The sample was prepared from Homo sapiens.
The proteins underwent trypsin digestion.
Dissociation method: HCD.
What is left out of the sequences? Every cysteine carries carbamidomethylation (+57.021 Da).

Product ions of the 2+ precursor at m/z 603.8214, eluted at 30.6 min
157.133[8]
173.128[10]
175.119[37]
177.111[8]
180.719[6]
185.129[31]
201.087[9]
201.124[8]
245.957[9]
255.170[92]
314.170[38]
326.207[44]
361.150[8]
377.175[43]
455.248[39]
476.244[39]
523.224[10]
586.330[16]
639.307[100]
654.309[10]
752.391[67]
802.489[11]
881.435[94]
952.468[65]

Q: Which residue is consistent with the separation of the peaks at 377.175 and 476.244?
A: The gap amounts to 99.069; the matching residue is valine (V) at residue mass 99.068.

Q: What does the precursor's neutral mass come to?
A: It comes to 1205.628 Da, via (m/z − 1.00728) × 2.

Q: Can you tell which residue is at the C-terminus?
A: R = arginine.

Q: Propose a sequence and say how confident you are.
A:
* [Acetyl]-VLAELYVSDR | 0.99

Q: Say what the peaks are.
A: y1 = 175.12; y3 = 377.18; y4 = 476.24; y5 = 639.31; y6 = 752.39; y7 = 881.44; y8 = 952.47; b2 = 255.17; b3 = 326.21; b4 = 455.25; internal-LA-CO = 157.13; internal-LA = 185.13; internal-AE = 201.09; internal-LAE = 314.17

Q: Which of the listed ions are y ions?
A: y1, y3, y4, y5, y6, y7 and y8.

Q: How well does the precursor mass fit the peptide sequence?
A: Calculated m/z 603.8219 implies an error of -0.8 ppm.

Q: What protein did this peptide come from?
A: Asparagine--tRNA ligase, cytoplasmic (NARS1, O43776), residues 2 to 11.

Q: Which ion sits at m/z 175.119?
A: The signal at m/z 175.119 corresponds to y1, namely the last residue (R), charge 1+.